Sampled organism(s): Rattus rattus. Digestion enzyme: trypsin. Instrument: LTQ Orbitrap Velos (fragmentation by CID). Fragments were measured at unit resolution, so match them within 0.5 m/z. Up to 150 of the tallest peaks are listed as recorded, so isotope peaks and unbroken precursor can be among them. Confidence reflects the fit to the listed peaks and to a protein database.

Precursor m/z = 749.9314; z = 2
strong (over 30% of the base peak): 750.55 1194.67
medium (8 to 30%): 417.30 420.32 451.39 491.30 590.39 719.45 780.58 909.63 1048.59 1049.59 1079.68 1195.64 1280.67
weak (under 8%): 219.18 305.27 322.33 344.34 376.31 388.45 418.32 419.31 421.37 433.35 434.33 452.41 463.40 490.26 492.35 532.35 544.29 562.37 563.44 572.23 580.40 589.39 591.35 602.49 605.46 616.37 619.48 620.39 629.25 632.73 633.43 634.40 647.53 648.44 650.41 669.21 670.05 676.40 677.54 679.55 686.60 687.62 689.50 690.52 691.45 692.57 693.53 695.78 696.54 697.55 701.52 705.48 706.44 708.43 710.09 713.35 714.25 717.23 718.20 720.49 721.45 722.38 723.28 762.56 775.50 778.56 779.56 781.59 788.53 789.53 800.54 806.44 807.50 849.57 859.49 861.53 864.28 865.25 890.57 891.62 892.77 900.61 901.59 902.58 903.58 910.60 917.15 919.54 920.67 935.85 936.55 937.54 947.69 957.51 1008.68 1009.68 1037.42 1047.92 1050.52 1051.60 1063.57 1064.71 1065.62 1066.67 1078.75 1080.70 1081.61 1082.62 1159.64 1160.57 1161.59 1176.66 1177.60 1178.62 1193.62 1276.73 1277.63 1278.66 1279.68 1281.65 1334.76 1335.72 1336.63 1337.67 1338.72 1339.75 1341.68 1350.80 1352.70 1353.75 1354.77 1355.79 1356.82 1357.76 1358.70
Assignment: (+304.21)-DAVESIEK(+304.21) (0.98)
Modifications: an iTRAQ 8-plex tag on the N-terminus and an iTRAQ 8-plex tag on K8
Formula: C51[13C]14H111N15[15N]2O22
Precursor mass error: -1.2 ppm
Explained intensity: 35%
Bonds covered: 7 of 7
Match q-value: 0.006
Peak annotations:
  420.32 b1
  421.37 b1 M+1
  433.35 y1-H2O
  451.39 y1
  452.41 y1 M+1
  463.40 a2
  491.30 b2
  492.35 b2 M+1
  580.40 y2
  590.39 b3
  591.35 b3 M+1
  693.53 y3
  701.52 b4-H2O
  719.45 b4
  720.49 b4 M+1
  762.56 y4-H2O
  780.58 y4
  781.59 y4 M+1
  788.53 b5-H2O
  789.53 b5-H2O M+1
  806.44 b5
  807.50 b5 M+1
  901.59 b6-H2O
  902.58 b6-H2O M+1
  909.63 y5
  910.60 y5 M+1
  919.54 b6
  920.67 b6 M+1
  1008.68 y6
  1009.68 y6 M+1
  1048.59 b7
  1049.59 b7 M+1
  1079.68 y7
  1080.70 y7 M+1